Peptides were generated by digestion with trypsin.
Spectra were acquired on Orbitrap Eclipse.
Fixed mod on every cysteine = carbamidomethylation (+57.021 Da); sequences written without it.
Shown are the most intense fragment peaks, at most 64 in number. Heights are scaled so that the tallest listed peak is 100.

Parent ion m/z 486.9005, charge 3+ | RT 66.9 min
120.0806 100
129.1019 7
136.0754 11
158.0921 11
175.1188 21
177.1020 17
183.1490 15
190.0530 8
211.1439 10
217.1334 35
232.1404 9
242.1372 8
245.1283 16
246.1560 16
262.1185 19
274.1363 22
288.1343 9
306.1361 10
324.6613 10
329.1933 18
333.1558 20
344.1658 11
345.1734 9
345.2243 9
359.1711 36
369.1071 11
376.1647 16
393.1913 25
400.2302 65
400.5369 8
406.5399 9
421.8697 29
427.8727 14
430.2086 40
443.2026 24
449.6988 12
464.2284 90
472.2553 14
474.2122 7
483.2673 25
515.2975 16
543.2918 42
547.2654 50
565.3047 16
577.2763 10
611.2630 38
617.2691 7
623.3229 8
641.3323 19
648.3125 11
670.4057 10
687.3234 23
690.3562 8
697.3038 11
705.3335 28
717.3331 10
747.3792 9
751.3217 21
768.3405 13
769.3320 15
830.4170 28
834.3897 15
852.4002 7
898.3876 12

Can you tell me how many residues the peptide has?
Number of residues: 13.

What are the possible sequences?
LPFNAFGTM(+15.99)AM(+15.99)AR
Confidence in the match: 99%

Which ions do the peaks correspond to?
175.1188 → y1
246.1560 → y2
393.1913 → y3
464.2284 → y4
611.2630 → y5
306.1361 → y5^2
769.3320 → y7
211.1439 → b2
472.2553 → b4
543.2918 → b5
690.3562 → b6
747.3792 → b7
158.0921 → y1-NH3
329.1933 → y3-CH4SO
376.1647 → y3-NH3
400.2302 → y4-CH4SO
547.2654 → y5-CH4SO
274.1363 → y5-CH4SO^2
648.3125 → y6-CH4SO
705.3335 → y7-CH4SO
751.3217 → y7-H2O
852.4002 → y8-CH4SO
898.3876 → y8-H2O
449.6988 → y8-H2O^2
830.4170 → b8-H2O
183.1490 → a2
515.2975 → a5
217.1334 → int(PF-CO)
245.1283 → int(PF)
262.1185 → int(FN)
333.1558 → int(FNA)
359.1711 → int(PFN)
430.2086 → int(PFNA)
577.2763 → int(PFNAF)
120.0806 → imm F

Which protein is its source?
peptidylprolyl isomerase (O22636, Pisum sativum), residues 366 to 378; it is shared, with other genes numbering 1.